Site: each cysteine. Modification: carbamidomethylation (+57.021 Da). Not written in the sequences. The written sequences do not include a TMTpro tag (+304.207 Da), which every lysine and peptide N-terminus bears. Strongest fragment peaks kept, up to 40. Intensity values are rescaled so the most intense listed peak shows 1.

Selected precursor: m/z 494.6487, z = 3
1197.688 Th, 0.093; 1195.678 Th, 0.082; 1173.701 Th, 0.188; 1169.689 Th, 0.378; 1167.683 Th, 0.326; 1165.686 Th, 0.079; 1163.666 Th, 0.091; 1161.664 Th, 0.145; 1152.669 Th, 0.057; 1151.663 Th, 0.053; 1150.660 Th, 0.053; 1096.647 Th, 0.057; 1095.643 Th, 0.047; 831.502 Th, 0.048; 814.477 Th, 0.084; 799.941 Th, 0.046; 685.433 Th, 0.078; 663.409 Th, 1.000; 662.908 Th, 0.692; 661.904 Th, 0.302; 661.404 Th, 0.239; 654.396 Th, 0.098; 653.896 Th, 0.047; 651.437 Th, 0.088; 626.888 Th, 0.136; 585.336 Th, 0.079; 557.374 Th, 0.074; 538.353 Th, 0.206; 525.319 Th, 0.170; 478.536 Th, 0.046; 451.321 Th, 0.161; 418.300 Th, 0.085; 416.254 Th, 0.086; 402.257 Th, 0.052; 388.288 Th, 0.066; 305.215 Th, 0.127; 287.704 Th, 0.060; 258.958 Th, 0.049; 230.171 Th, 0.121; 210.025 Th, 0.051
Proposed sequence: LRQELSK
Chance of being right: 75%
Close rivals: LREQLSK (20%)
Peak labels for the leading candidate: 287.704 [b2²⁺] | 305.215 [intact tag] | 416.254 [b4²⁺] | 418.300 [b1] | 451.321 [y1] | 538.353 [y2] | 557.374 [b2-NH3] | 651.437 [y3] | 685.433 [b3-NH3] | 814.477 [b4-NH3] | 831.502 [b4]

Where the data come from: This one is from Mus musculus. The sample: material: heart. Enzymatic digestion was performed using trypsin. Measured on Orbitrap Fusion Lumos (HCD).